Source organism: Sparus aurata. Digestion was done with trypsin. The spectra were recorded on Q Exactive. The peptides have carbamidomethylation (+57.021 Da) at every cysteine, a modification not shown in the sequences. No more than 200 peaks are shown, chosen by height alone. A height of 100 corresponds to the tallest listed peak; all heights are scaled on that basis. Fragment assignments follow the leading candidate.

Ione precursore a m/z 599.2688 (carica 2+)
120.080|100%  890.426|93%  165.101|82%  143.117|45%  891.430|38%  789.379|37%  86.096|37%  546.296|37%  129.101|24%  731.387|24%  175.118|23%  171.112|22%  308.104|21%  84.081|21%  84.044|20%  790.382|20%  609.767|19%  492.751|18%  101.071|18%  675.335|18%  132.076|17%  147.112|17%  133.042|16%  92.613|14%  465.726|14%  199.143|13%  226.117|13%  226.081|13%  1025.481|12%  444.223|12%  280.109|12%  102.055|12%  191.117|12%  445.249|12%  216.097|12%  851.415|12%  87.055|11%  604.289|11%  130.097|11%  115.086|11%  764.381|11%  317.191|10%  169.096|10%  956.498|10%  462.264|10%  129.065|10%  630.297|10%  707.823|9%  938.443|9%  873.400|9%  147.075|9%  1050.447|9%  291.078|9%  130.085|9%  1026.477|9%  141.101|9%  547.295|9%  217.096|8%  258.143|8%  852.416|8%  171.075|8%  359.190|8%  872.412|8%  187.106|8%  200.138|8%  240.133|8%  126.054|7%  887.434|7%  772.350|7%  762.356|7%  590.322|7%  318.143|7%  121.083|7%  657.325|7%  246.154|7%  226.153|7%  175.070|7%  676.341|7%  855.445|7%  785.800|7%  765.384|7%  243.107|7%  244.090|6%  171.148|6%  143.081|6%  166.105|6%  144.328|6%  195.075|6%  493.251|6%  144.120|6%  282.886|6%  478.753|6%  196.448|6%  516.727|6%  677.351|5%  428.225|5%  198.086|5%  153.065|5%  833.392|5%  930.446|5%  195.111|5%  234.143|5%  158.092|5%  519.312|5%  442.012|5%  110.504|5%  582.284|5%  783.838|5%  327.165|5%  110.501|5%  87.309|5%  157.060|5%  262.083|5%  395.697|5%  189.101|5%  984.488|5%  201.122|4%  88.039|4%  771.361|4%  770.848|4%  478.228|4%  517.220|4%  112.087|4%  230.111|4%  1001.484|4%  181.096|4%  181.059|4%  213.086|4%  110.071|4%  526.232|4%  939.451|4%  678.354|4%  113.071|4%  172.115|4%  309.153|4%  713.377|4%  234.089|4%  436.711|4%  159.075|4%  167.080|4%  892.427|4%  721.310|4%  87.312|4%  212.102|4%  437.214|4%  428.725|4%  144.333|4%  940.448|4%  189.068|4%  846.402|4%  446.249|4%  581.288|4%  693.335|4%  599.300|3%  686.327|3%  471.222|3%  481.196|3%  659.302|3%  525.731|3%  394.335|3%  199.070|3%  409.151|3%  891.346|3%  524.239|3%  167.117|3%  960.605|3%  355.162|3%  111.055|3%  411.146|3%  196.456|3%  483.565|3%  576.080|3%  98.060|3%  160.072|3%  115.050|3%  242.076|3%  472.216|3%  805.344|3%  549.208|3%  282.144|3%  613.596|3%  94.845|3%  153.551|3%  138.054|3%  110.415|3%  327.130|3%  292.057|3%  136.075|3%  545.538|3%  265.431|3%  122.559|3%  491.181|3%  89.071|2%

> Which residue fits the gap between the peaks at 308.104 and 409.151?
They sit 101.047 apart, and that matches threonine (T) (residue mass 101.048).

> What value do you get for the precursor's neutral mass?
1196.523 Da, found by subtracting 1.00728 from the m/z and multiplying the difference by 2.

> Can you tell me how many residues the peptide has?
10 residues.

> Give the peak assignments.
175.118 y1 +R | 246.154 y2 +A | 317.191 y3 +A | 445.249 y4 +Q | 546.296 y5 +T | 675.335 y6 +E | 789.379 y7 +N | 890.426 y8 +T | 1050.447 y9 +C | 525.731 y9^2 | 308.104 b2 +FC | 409.151 b3 +T | 158.092 y1-NH3 | 428.225 y4-NH3 | 657.325 y6-H2O | 772.350 y7-NH3 | 872.412 y8-H2O | 873.400 y8-NH3 | 436.711 y8-H2O^2 | 516.727 y9-H2O^2 | 517.220 y9-NH3^2 | 280.109 a2 | 84.044 E-H2O immonium | 87.055 N immonium | 101.071 Q immonium | 102.055 E immonium | 112.087 R-NH3 immonium | 120.080 F immonium | 133.042 C(cam) immonium | 121.083 F immonium isotope | 437.214 y8-H2O^2 isotope | 446.249 y4 isotope | 526.232 y9^2 isotope | 547.295 y5 isotope | 676.341 y6 isotope | 790.382 y7 isotope | 891.430 y8 isotope | 892.427 y8 2nd isotope

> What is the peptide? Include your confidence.
FCTNETQAAR (near certain)
Likely interfering peptide: GLSSSSSQSSLR, 2+, precursor 598.30. Ions: 171.112 b2 | 258.143 b3 | 462.264 y4 | 590.322 y5 | 677.351 y6 | 764.381 y7 | 851.415 y8 | 938.443 y9 | 1025.481 y10